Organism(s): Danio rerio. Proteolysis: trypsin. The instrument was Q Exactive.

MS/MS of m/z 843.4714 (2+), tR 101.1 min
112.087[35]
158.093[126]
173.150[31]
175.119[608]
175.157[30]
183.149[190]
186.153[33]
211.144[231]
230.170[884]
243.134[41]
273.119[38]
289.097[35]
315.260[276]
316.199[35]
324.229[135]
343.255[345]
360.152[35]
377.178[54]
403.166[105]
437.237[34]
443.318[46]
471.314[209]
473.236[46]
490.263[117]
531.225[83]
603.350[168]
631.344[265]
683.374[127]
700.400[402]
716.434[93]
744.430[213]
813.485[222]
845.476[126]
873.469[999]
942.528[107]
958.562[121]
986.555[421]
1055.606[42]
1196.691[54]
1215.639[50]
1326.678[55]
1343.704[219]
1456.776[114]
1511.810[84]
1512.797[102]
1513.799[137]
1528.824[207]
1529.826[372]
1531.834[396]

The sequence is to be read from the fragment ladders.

The precursor at m/z 843.4714, charge 2+, has a neutral mass of 1684.928 Da.

y series (read from the C-terminus; start 19.018, water plus a proton):
y1 175.119: +156.101 = R
y3 377.178: +202.059 = a gap (could be A + M, or D + S, in either order)
y4 490.263: +113.085 = L/I
y5 603.350: +113.087 = L/I
y6 700.400: +97.050 = P
y7 813.485: +113.085 = L/I
y8 942.528: +129.043 = E
y9 1055.606: +113.078 = L/I
y10 1215.639: +160.033 = C(+57.02)
y11 1343.704: +128.065 = Q
How far from the last y ion to MH+? 342.23 = L/I with the terminal +229.16

The b-ion series, read from the N-terminus, with a start of 1.007 (one proton):
b1 343.255: +342.248 = L/I with the terminal +229.16
b2 471.314: +128.059 = Q
b3 631.344: +160.030 = C(+57.02)
b4 744.430: +113.086 = L/I
b5 873.469: +129.039 = E
b6 986.555: +113.086 = L/I
b8 1196.691: +210.136 = a gap (could be L/I + P, in either order)

These singly charged ions give only part of the sequence: [TMT6plex]-LQC[Carbamidomethyl]LELPLL<gap 202.059>R. L is written for L/I.

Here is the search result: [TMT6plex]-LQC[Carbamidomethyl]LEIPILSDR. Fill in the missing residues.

Gap 202.059 -> SD (202.059)
Peptide mass: 1684.938 Da (calculated).

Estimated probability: 0.99
Peaks accounted for: b5+ at 873.469; whole tag at 230.170; y1+ at 175.119; b6+ at 986.555; y6+ at 700.400; b1+ at 343.255; a1+ at 315.260; b3+ at 631.344; internal IP at 211.144; y7+ at 813.485; y11+ at 1343.704; b4+ at 744.430; b2+ at 471.314; internal IP-CO at 183.149; y5+ at 603.350; internal IPI at 324.229; y6-NH3+ at 683.374; y1-NH3+ at 158.093; a5+ at 845.476; a6+ at 958.562; y4+ at 490.263; y8+ at 942.528; internal C[Carbamidomethyl]LE at 403.166; a4+ at 716.434; internal QC[Carbamidomethyl]LE at 531.225; y11-NH3+ at 1326.678; y3+ at 377.178; b8+ at 1196.691; y10+ at 1215.639; a2+ at 443.318; y4-NH3+ at 473.236; y9+ at 1055.606; internal LE at 243.134; y2-NH3+ at 273.119; imm. R-NH3 at 112.087; internal QC[Carbamidomethyl] at 289.097; y3-NH3+ at 360.152